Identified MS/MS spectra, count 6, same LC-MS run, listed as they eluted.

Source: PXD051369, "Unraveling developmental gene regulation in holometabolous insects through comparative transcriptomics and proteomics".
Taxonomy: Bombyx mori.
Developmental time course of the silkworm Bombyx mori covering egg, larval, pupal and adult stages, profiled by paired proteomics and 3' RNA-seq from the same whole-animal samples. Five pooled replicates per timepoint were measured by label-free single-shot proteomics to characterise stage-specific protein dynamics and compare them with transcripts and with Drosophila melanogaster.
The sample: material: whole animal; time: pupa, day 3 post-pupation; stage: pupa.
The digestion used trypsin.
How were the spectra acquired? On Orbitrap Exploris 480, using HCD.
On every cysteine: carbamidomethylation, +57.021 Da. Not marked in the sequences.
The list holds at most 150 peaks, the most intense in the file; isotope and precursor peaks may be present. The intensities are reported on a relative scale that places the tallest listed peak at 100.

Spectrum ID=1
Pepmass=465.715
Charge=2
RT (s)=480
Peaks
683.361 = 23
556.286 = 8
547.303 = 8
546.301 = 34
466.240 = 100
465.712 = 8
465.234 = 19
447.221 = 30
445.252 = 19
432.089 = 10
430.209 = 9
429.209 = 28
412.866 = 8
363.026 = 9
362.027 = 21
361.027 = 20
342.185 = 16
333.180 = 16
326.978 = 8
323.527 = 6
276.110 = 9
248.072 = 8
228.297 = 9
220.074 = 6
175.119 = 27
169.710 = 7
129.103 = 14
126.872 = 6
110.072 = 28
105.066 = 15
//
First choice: SCHTGVNR (high)
Molecular formula: C35H59N15O13S
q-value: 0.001
Stretches of unproven order: S1-C2, G5-N7
Interpreted peaks:
imm. H 110.072
y1 175.119
a2 220.074
b2 248.072
y6-H2O 2+ 333.180
y6 2+ 342.185
y4 445.252
y5 546.301
y5 iso1 547.303
y6 683.361

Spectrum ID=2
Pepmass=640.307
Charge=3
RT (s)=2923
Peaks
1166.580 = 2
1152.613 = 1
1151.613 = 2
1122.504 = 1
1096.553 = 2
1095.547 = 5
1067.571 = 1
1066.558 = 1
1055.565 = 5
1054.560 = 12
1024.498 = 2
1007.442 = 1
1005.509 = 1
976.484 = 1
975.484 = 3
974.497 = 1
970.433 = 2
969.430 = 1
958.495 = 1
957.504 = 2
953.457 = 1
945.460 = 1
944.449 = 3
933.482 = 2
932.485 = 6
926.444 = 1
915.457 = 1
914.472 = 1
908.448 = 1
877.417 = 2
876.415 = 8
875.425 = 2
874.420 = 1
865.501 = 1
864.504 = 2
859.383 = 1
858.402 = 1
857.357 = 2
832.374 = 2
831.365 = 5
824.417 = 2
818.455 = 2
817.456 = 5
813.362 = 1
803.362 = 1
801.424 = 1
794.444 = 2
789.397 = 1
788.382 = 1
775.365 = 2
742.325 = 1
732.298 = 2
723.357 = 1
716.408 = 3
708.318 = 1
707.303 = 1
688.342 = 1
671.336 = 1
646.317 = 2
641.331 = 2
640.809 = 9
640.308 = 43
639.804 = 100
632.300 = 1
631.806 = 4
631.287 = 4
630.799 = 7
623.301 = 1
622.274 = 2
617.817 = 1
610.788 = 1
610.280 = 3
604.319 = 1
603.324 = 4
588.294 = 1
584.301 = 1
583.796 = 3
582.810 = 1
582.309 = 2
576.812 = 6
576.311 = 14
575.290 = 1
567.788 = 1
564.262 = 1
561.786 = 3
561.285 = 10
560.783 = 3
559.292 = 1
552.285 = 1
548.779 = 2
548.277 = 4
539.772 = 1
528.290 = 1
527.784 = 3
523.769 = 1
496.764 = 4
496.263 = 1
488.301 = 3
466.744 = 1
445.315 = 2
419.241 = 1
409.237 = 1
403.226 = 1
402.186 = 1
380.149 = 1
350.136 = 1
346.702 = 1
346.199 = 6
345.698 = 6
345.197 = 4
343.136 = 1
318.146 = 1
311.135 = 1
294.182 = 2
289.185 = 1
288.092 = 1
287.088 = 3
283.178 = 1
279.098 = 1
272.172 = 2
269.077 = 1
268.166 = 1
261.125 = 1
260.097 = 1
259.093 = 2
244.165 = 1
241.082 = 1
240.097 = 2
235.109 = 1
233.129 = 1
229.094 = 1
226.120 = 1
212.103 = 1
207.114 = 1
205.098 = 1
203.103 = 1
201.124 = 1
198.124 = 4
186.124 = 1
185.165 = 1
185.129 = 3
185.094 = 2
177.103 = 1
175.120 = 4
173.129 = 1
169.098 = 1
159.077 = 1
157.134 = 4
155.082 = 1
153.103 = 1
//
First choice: FGSSHTDVIVTENENAAK (fairly high)
Molecular formula: C81H127N23O31
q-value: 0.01
Stretches of unproven order: F1-G2, S3-D7, N13-N15, A16-K18
Interpreted peaks:
a2 177.103
y2-NH3 201.124
b2 205.098
y3 289.185
p 3+ 640.308
y6 646.317
b7 732.298
y7 775.365
b8-H2O 813.362
b8 831.365
b8 iso1 832.374
y8-H2O 858.402
y8-NH3 859.383
y8 876.415
y8 iso1 877.417
b9-H2O 926.444
b9 944.449
b9 iso1 945.460
y9 975.484
y9 iso1 976.484

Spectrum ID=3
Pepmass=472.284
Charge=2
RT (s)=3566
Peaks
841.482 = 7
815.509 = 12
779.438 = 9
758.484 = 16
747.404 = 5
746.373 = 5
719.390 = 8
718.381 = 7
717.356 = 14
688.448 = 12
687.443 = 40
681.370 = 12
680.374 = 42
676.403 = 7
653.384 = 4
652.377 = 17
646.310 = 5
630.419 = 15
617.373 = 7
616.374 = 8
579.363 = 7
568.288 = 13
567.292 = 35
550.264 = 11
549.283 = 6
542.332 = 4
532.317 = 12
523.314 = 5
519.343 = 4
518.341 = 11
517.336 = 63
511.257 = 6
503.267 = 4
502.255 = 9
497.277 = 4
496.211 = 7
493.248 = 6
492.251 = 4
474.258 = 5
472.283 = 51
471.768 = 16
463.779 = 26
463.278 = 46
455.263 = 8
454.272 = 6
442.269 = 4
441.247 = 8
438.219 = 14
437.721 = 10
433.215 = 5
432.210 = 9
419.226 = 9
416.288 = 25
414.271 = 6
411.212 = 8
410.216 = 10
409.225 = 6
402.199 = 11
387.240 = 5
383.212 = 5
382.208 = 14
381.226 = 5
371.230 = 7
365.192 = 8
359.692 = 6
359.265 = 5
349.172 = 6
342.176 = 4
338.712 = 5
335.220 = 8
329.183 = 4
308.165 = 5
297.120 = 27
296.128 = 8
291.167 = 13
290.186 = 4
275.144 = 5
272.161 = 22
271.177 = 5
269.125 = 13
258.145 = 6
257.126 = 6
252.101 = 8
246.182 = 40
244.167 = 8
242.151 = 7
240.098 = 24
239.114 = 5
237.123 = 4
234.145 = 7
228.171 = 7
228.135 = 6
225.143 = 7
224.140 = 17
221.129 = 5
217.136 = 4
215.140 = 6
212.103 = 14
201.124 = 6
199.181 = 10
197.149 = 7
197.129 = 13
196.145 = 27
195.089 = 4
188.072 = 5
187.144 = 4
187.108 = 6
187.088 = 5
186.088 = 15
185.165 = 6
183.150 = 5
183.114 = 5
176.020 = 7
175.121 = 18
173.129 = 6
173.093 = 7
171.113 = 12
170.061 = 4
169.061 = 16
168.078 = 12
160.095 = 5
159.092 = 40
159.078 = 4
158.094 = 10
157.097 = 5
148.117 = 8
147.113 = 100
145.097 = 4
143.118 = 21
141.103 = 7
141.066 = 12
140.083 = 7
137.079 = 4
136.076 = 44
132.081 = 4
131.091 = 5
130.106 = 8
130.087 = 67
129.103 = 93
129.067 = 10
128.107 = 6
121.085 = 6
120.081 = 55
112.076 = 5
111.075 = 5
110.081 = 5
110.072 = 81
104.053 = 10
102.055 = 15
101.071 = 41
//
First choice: QGAGLTGLVK (high)
Molecular formula: C41H74N12O13
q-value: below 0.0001
Stretches of unproven order: none
Interpreted peaks:
a1 101.071
internal GA 129.067
y1-H2O 129.103
y1-NH3 130.087
y1-H2O iso1 130.106
y1-NH3 iso1 131.091
internal TG-H2O 141.066
internal GL-CO 143.118
y1 147.113
y1 iso1 148.117
a2 158.094
internal TG 159.078
b2-H2O 168.078
b2-NH3 169.061
internal GL 171.113
b2 186.088
internal LT-CO 187.144
internal LT-H2O 197.129
internal LT 215.140
y2-H2O 228.171
b3-H2O 239.114
b3-NH3 240.098
internal AGL 242.151
y2 246.182
b3 257.126
internal GLT 272.161
b4-NH3 297.120
internal GLTG 329.183
y7-H2O 2+ 335.220
y3 359.265
y8-NH3 2+ 371.230
b5-H2O 409.225
y4 416.288
p-H2O 2+ 463.278
p-H2O 2+ iso1 463.779
p 2+ 472.283
b6-NH3 511.257
y5 517.336
y5 iso1 518.341
y5 iso2 519.343
b7-H2O 567.292
y6 630.419
b8-H2O 680.374
y7 687.443
y7 iso1 688.448
y8 758.484
b9-H2O 779.438
y9 815.509

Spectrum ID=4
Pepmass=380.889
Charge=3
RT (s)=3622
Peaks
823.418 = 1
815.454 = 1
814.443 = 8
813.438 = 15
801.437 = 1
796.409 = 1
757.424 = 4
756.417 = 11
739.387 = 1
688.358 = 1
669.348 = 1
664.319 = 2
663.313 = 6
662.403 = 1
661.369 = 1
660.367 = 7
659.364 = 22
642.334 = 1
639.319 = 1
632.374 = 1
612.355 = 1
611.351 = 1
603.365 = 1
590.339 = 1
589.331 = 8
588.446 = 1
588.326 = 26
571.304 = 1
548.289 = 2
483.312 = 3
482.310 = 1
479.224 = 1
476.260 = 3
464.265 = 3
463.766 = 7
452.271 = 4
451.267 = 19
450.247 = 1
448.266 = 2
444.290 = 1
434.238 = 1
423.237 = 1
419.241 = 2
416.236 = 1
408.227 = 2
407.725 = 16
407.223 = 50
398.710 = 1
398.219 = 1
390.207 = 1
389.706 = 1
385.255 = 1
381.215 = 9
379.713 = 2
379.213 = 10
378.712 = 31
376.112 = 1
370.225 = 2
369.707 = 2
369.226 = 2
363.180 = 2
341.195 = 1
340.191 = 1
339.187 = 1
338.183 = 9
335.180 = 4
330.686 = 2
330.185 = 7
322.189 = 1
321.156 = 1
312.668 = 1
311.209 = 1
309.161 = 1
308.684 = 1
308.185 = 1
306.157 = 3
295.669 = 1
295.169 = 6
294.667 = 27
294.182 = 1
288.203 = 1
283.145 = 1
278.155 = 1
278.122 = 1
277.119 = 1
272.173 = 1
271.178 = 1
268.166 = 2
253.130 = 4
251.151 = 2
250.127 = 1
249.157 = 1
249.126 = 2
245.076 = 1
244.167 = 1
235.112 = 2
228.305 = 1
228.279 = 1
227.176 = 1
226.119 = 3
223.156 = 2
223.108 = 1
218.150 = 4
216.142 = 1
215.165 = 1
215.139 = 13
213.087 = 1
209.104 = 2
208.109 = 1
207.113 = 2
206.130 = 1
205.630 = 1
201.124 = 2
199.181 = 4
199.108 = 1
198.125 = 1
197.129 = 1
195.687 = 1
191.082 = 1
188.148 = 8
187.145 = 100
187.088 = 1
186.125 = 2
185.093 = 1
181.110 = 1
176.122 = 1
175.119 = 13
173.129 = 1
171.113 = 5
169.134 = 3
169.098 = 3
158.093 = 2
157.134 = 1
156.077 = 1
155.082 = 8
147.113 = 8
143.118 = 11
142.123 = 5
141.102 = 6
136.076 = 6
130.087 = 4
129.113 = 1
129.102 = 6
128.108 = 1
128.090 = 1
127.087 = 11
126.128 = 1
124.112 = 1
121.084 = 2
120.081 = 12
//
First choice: TLLGPAHLYR (high)
Molecular formula: C53H85N15O13
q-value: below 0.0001
Stretches of unproven order: T1-L2
Interpreted peaks:
internal GP-CO 127.087
internal GP-CO iso1 128.090
imm. R 129.113
imm. Y 136.076
internal PA-CO 141.102
internal LG-CO 143.118
internal GP 155.082
y1-NH3 158.093
internal PA 169.098
internal LG 171.113
y1 175.119
y1 iso1 176.122
internal AH-CO 181.110
a2 187.145
a2 iso1 188.148
b2-H2O 197.129
internal LL-CO 199.181
internal AH 209.104
b2 215.139
b2 iso1 216.142
internal HL-CO 223.156
internal GPA 226.119
internal LL 227.176
internal HL 251.151
internal LGP 268.166
y4 2+ 294.667
y4 2+ iso1 295.169
y4 2+ iso2 295.669
internal PAH 306.157
y2-NH3 321.156
internal AHL 322.189
y5 2+ 330.185
y5 2+ iso1 330.686
y2 338.183
y2 iso1 339.187
internal GPAH 363.180
y6 2+ 378.712
y6 2+ iso1 379.213
y6 2+ iso2 379.713
y7-NH3 2+ 398.710
y7 2+ 407.223
y7 2+ iso1 407.725
y7 2+ iso2 408.227
internal PAHL 419.241
y3-NH3 434.238
y3 451.267
y3 iso1 452.271
y8 2+ 463.766
y8 2+ iso1 464.265
y4-NH3 571.304
y4 588.326
y4 iso1 589.331
y4 iso2 590.339
y5-NH3 642.334
y5 659.364
y5 iso1 660.367
y5 iso2 661.369
y6-NH3 739.387
y6 756.417
y6 iso1 757.424
y7-NH3 796.409
y7 813.438
y7 iso1 814.443

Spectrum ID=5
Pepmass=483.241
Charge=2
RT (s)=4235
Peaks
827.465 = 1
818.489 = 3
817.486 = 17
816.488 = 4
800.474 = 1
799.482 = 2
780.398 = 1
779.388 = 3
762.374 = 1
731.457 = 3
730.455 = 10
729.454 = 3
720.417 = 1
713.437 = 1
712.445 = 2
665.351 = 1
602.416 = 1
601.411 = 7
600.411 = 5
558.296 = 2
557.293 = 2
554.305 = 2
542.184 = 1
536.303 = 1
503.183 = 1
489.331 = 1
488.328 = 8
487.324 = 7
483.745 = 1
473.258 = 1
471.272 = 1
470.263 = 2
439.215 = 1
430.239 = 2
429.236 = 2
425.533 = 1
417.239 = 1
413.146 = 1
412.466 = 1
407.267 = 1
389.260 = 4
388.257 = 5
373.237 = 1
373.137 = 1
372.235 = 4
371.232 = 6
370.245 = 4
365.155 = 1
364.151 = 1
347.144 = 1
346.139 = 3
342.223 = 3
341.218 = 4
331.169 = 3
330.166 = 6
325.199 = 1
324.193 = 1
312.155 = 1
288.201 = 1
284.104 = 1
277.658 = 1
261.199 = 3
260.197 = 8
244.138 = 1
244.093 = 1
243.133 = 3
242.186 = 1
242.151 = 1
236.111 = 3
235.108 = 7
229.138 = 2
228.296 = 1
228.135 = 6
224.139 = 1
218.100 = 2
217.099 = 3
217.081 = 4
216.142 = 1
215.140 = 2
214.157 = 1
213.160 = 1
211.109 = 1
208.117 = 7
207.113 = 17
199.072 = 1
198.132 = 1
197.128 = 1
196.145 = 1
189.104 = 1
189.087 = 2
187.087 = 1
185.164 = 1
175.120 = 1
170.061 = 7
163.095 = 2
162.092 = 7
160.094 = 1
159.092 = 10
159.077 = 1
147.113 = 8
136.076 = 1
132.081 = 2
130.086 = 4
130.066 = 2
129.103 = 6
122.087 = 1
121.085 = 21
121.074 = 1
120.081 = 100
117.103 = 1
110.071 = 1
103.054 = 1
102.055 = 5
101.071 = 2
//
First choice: WNEEFLK (high)
Molecular formula: C46H64N10O13
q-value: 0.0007
Stretches of unproven order: none
Interpreted peaks:
imm. E 102.055
imm. F 120.081
imm. F iso1 121.085
imm. F iso2 122.087
y1-H2O 129.103
y1-NH3 130.086
y1 147.113
imm. W 159.092
imm. W iso1 160.094
y2-H2O 242.186
internal NE 244.093
y2 260.197
y2 iso1 261.199
b2-NH3 284.104
internal NEE 373.137
y3 407.267
b3-NH3 413.146
y4 536.303
b4-NH3 542.184
y5 665.351
y6-NH3 762.374
y6 779.388
y6 iso1 780.398

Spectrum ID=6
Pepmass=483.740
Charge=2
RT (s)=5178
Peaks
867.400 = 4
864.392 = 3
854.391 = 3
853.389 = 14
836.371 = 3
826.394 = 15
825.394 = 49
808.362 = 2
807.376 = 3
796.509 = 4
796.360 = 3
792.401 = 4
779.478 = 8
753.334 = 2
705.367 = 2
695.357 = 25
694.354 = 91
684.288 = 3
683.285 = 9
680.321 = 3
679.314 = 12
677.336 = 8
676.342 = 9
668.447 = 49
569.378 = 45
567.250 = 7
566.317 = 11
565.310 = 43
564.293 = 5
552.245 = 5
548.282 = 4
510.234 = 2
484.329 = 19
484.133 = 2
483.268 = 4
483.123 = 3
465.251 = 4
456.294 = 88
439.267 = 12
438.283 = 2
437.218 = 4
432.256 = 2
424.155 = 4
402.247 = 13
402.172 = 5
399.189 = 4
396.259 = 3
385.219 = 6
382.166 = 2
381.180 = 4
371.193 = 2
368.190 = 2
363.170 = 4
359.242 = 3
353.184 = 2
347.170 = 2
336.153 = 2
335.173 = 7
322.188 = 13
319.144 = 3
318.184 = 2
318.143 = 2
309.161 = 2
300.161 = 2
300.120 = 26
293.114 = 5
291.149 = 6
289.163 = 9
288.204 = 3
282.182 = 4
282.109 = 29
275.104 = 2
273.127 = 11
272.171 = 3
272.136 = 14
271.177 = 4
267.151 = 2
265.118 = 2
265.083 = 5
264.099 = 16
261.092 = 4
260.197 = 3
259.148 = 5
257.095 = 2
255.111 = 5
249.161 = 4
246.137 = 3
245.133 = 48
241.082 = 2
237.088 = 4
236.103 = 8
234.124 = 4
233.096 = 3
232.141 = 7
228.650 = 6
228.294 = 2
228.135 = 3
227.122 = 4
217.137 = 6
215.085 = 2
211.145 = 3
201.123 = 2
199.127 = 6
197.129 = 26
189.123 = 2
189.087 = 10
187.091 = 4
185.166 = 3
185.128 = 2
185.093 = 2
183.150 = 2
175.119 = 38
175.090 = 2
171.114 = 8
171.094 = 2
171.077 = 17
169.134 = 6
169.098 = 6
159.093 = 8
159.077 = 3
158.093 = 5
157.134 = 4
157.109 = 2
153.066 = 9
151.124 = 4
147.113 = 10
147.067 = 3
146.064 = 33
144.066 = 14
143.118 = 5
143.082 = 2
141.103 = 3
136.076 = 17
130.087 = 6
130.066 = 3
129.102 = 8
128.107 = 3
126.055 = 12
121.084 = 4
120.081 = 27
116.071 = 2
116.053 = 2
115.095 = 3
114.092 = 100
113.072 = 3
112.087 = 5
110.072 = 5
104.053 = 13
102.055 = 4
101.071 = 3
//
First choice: LGLMDDFR (fairly high)
Molecular formula: C42H67N11O13S
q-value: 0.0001
Stretches of unproven order: none
Interpreted peaks:
imm. M 104.053
imm. R-NH3 112.087
imm. F 120.081
imm. F iso1 121.084
a2 143.118
y1-H2O 157.109
y1-NH3 158.093
b2 171.114
y1 175.119
y2 322.188
y3 437.218
y4 552.245
y5 683.285
y5 iso1 684.288
y6 796.360
y7-NH3 836.371
y7 853.389
y7 iso1 854.391